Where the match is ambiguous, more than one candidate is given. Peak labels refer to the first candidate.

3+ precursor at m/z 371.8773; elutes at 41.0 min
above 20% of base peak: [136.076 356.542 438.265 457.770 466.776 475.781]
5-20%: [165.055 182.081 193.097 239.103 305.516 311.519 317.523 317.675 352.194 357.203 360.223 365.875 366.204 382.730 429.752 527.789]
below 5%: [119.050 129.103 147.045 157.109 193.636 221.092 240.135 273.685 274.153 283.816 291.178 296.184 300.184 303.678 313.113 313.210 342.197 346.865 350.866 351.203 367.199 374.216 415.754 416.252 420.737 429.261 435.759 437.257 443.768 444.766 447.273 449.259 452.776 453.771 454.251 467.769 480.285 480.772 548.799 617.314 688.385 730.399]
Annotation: 136.076 imm(Y) | 157.109 b2(2+) | 182.081 y1 | 221.092 y2-H2O | 239.103 y2 | 296.184 b2-NH3 | 313.210 b2 | 317.675 b5(2+) | 365.875 prec-H2O(3+) | 366.204 prec-NH3(3+) | 367.199 y3 | 374.216 b6(2+) | 429.261 b7-H2O(2+) | 429.752 b7-NH3(2+) | 438.265 b7(2+) | 454.251 b4-NH3 | 457.770 b8-H2O(2+) | 466.776 b8(2+) | 480.285 y4 | 617.314 b5-NH3 | 730.399 b6-NH3
Suggested sequence: RRTGYLKGY, 99%
Mods: none
Molecular formula: C50H80N16O13
Calculated monoisotopic mass: 1112.6091 Da
Mass error: +0.9 ppm
Bonds covered: 5 of 8
Source protein: RNA-binding protein 8A (RBM8A, Q9Y5S9)
Position in protein: 108-116
Species: Homo sapiens

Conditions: Taxonomy: Homo sapiens. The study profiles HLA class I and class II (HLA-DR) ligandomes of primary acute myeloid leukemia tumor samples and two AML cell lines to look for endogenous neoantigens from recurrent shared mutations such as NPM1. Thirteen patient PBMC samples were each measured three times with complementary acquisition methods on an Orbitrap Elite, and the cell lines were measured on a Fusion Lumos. Sample details: material: peripheral blood mononuclear cells; clinical group: acute myeloid leukemia; extract: HLA-bound peptides (immunoprecipitation). The peptides were measured without protease digestion. Method used for fragmentation: CID.